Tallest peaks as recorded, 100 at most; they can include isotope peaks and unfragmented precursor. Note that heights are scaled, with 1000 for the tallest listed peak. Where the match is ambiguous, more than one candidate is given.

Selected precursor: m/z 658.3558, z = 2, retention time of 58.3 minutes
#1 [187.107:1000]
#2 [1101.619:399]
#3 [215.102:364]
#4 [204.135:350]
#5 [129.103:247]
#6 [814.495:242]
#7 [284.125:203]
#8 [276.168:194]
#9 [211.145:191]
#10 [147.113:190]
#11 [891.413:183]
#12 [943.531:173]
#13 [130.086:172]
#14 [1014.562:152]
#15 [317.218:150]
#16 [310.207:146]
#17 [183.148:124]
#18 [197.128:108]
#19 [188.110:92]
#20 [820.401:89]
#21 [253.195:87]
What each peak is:
| m/z | ion |
|---|---|
| 147.11 | y1+ |
| 204.14 | y2+ |
| 317.22 | y3+ |
| 814.50 | y7+ |
| 943.53 | y8+ |
| 1101.62 | y10+ |
| 215.10 | b2+ |
| 129.10 | y1-H2O+ |
| 130.09 | y1-NH3+ |
| 284.13 | b3-H2O+ |
| 187.11 | a2+ |
| 183.15 | int PI-CO |
| 211.15 | int PI |
| 188.11 | a2+ 13C |
ID: DVSAEMRPIIGK
Confidence in the match: 99%
Alternatives: -
Modified residues: none
Molecular formula: C56H98N16O18S
Calculated mass: 1314.6966 Da
Share of listed intensity explained: 80%
Bonds covered: 6 of 11
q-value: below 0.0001
Protein: Phenylalanine--tRNA ligase alpha subunit (pheS, Q04LU1)
Organism: Streptococcus pneumoniae
Neutral mass: 1314.697 Da
Order not fixed by the main ion series: D1-V2, S3-A4, M6-I9

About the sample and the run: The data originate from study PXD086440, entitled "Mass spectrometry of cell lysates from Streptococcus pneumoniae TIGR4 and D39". The study's record names Streptococcus pneumoniae TIGR4 and Streptococcus pneumoniae D39. Sample conditions: strain: D39; genotype: wild type; material: cell lysate; extract: size-exclusion fractions 4-5, >10 kDa, SDS-PAGE band. The peptides come from proteins digested with trypsin. The data come from Q Exactive HF.